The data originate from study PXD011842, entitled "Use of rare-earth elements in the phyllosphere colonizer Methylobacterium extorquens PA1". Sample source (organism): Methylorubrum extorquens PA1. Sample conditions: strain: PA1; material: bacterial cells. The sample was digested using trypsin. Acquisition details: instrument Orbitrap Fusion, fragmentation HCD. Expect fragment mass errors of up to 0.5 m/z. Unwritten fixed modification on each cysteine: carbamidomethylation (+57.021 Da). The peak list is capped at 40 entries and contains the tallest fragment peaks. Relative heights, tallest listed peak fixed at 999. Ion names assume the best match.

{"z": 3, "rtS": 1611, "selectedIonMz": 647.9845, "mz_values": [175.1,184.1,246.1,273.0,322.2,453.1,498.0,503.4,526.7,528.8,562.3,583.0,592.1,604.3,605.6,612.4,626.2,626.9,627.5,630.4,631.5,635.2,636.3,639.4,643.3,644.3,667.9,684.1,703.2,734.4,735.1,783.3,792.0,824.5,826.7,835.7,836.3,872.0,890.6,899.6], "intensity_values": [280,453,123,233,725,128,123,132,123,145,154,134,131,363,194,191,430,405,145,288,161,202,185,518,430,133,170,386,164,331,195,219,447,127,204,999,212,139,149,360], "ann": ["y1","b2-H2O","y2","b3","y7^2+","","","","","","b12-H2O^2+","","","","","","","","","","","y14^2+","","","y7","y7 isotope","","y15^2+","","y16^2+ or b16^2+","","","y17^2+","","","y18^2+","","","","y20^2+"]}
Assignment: (+43.01)-TGASDTPRPAGSSAPAAGTAR
Posterior probability: 40%
Precursor neutral mass: 1940.932 Da